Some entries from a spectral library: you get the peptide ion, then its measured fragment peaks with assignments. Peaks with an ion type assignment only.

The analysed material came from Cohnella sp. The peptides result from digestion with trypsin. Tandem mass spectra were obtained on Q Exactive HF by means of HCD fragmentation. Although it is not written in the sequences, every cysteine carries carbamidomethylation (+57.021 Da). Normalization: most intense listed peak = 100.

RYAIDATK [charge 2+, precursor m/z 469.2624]
129.103 | 100 y1-H2O
130.087 | 47 y1-NH3
136.077 | 18 imm Y
147.113 | 73 y1
230.151 | 7 y2-H2O
248.161 | 18 y2
319.199 | 18 y3
460.248 | 8 precursor-H2O++
460.745 | 25 precursor-NH3++
504.293 | 9 b4
619.321 | 57 b5
690.357 | 30 b6
763.401 | 17 y7-H2O
773.399 | 8 b7-H2O
791.413 | 25 b7
ID confidence: 0.98

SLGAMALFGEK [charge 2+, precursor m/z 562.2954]
102.055 | 4 imm E
104.054 | 4 imm M
120.081 | 12 imm F
129.103 | 9 y1-H2O
130.087 | 2 y1-NH3
147.113 | 6 y1
157.134 | 2 int. AL-CO
171.114 | 5 int. LG
173.129 | 100 a2
185.129 | 2 int. AL
201.124 | 25 b2
203.085 | 2 int. AM
242.151 | 3 int. LGA
258.145 | 15 b3
261.158 | 2 int. LF
301.189 | 2 a4
329.183 | 3 b4
331.145 | 3 int. GAMA
333.177 | 9 y3
480.247 | 12 y4
593.329 | 8 y5
664.370 | 11 y6
795.407 | 15 y7
866.443 | 5 y8
923.467 | 51 y9
ID confidence: 0.99